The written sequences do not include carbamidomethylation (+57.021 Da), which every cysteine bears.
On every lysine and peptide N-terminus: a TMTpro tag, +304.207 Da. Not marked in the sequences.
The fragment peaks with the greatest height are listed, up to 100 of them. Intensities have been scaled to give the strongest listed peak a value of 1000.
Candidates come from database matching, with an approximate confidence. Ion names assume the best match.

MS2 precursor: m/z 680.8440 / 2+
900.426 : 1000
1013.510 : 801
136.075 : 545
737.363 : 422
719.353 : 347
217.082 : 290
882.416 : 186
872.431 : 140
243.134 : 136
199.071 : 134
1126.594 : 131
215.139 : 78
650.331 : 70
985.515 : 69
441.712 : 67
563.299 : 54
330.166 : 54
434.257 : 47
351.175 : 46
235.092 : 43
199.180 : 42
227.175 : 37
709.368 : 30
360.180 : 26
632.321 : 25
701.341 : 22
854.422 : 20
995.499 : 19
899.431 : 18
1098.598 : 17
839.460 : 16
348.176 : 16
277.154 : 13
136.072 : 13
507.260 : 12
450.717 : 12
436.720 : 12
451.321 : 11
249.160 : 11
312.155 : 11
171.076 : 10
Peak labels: 235.092 -> y2 +ES; 348.176 -> y3 +L; 434.257 -> b1 +E; 563.299 -> b2 +E; 650.331 -> b3 +S; 737.363 -> b4 +S; 900.426 -> b5 +Y; 1013.510 -> b6 +L; 1126.594 -> b7 +L; 217.082 -> y2-H2O; 330.166 -> y3-H2O; 632.321 -> b3-H2O; 719.353 -> b4-H2O; 882.416 -> b5-H2O; 995.499 -> b6-H2O; 709.368 -> a4; 872.431 -> a5; 985.515 -> a6; 1098.598 -> a7; 199.180 -> LL-CO internal; 215.139 -> LE-CO internal; 227.175 -> LL internal; 243.134 -> LE internal; 249.160 -> YL-CO internal; 277.154 -> YL internal; 136.075 -> imm. Y
Peptide call: EESSYLLES, probability 99%
PTMs: only the fixed ones | Elemental formula: C53[13C]7H94N10[15N]2O23 | Mass error: +0.3 ppm | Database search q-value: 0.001 | Source protein: Protein RUFY3 (Rufy3, Q9D394) | Neutral mass: 1359.673 Da

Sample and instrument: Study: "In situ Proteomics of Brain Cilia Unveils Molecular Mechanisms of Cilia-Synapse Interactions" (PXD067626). The sample analysed here came from Mus musculus. Proximity biotinylation with an Arl13b-TurboID knock-in mouse was used to map the proteome of primary cilia in brain and compare it with kidney cilia. Streptavidin-enriched biotinylated proteins from TurboID and control tissues were quantified by multiplexed TMTpro proteomics after high-pH fractionation. Experimental condition: extract: streptavidin-enriched biotinylated proteins; fraction: fraction 1. Digestion protease: trypsin. Dissociation method: HCD.